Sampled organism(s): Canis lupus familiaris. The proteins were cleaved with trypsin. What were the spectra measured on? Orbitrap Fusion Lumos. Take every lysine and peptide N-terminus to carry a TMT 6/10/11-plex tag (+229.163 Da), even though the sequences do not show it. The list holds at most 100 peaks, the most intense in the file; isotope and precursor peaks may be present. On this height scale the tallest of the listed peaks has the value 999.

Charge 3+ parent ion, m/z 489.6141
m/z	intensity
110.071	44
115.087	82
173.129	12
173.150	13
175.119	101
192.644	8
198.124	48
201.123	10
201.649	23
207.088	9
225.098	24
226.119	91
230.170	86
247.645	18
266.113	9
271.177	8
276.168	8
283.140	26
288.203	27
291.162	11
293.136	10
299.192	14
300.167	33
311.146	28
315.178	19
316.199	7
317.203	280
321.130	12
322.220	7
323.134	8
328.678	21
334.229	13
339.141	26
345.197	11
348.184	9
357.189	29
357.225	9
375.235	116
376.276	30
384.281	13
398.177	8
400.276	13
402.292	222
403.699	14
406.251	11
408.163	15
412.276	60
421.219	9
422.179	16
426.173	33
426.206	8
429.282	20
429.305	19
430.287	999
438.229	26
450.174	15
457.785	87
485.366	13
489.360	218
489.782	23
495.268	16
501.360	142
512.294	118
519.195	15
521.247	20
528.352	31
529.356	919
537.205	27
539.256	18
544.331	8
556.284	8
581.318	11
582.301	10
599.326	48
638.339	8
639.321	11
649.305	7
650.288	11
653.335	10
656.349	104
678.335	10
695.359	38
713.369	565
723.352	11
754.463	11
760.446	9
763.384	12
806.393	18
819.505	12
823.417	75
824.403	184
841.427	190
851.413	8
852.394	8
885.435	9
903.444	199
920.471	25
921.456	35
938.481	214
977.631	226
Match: SIVPQGGSHSLR
Est. probability: 99%
PTMs: only the fixed ones
Theoretical neutral mass: 1465.8204 Da
Explained intensity: 77%
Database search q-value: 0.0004
Observed mass: 1465.820 Da
Peak annotations: 430.29 [b2]; 529.36 [b3]; 713.37 [y7]; 317.20 [b1]; 402.29 [a2]; 938.48 [y9]; 841.43 [y8]; 824.40 [y8-NH3]; 501.36 [a3]; 512.29 [y4]; 375.24 [y3]; 656.35 [y6]; 175.12 [y1]; 226.12 [internal PQ]; 230.17 [tag ion]; 823.42 [y8-H2O]; 412.28 [b2-H2O]; 599.33 [y5]; 198.12 [internal PQ-CO]; 110.07 [imm H]; 695.36 [y7-H2O]; 921.46 [y9-NH3]; 300.17 [y5^2+]; 357.19 [y7^2+]; 288.20 [y2]; 339.14 [internal GGSH]; 283.14 [internal PQG]; 920.47 [y9-H2O]; 225.10 [internal SH]; 328.68 [y6^2+]; 247.65 [y4-H2O^2+]; 495.27 [y4-NH3]; 173.13 [internal SL-CO]; 291.16 [y5-H2O^2+]; 639.32 [y6-NH3]; 754.46 [b5]; 581.32 [y5-H2O]; 582.30 [y5-NH3]; 201.12 [internal SL]; 207.09 [internal SH-H2O]; 348.18 [y7-H2O^2+]; 357.23 [y3-H2O]; 421.22 [y8^2+]; 638.34 [y6-H2O]; 271.18 [y2-NH3]